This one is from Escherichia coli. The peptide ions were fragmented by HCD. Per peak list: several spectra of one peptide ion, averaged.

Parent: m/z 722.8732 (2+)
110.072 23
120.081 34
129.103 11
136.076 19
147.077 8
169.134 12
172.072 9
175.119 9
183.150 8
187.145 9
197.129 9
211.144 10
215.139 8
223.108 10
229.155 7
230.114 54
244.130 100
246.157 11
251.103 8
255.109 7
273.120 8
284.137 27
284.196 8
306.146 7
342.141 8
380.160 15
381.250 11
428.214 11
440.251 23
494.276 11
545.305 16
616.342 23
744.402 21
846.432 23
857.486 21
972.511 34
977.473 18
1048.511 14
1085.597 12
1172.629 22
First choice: NGTSLDLQAGLEAR
Conf.: 99%
Modifications: none; Chemical formula: C59H101N19O23; Theoretical neutral mass: 1443.7318 Da; Cleavages seen: 10 of 13; From protein: Antigen 43 (flu, P39180); Residues: 991-1004; Order not shown by the fragments: N1-G2, G10-E12
What each peak is:
b2 172.072
y1 175.119
y2 246.157
b3-H2O 255.109
b3 273.120
b4-H2O 342.141
int. DLQA 428.214
y5 545.305
y6 616.342
y7 744.402
y8 857.486
y9 972.511
y10 1085.597
y11 1172.629